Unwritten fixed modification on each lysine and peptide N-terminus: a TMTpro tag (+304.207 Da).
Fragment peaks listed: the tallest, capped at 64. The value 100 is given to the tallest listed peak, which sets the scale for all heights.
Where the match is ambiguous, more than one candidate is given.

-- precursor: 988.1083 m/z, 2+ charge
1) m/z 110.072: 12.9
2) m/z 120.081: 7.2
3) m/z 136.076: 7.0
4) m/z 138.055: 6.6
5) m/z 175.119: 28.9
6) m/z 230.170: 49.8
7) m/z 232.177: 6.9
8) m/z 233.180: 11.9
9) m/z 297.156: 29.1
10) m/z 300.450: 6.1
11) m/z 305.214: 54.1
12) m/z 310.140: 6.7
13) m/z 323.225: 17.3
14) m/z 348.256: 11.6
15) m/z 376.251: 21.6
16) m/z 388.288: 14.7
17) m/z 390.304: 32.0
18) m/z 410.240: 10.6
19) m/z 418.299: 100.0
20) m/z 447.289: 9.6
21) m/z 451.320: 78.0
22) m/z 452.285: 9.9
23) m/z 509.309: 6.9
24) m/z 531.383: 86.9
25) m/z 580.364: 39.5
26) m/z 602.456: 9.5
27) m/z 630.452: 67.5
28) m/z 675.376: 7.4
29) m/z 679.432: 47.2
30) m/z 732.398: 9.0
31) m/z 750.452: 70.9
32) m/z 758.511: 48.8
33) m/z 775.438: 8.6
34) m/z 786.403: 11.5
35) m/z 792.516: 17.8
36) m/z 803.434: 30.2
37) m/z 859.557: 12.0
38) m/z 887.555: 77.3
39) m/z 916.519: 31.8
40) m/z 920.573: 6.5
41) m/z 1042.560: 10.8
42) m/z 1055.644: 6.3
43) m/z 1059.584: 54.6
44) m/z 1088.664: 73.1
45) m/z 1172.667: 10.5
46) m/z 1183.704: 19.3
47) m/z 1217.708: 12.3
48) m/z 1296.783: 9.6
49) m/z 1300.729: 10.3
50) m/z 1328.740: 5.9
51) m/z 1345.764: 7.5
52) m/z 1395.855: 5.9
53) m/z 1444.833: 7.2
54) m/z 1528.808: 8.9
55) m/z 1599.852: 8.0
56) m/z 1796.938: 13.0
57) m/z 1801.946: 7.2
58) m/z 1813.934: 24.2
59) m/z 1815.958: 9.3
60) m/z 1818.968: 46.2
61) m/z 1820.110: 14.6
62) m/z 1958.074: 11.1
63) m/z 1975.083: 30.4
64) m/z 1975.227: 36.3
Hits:
* LLVQEPAQIVEK - high
Mods: only the fixed ones; Chemical formula: C78[13C]14H157N17[15N]4O25; Monoisotopic mass: 1974.2011 Da; Cleavages seen: 10 of 11; Measured neutral mass: 1974.202 Da; Termini: one end was not made by the enzyme; Order not fixed by the main ion series: P6-A7
Identified fragments:
451.320	y1
580.364	y2
679.432	y3
792.516	y4
920.573	y5
1088.664	y7
1217.708	y8
1345.764	y9
1444.833	y10
418.299	b1
531.383	b2
630.452	b3
758.511	b4
887.555	b5
1055.644	b7
1183.704	b8
1296.783	b9
1395.855	b10
1328.740	y9-NH3
390.304	a1
602.456	a3
859.557	a5
297.156	int. PAQ
410.240	int. PAQI
509.309	int. PAQIV
305.214	tag ion

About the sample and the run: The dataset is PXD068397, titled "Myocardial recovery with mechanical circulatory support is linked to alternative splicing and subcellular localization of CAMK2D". Origin (species): Homo sapiens. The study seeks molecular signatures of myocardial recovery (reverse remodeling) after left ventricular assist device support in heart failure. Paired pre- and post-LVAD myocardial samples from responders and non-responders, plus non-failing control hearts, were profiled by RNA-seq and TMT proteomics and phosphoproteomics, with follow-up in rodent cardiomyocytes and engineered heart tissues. Enzyme used for proteolysis: trypsin. Instrument of acquisition: Q Exactive HF-X. Fragments with a clear isotope pattern were recalculated as singly charged ions.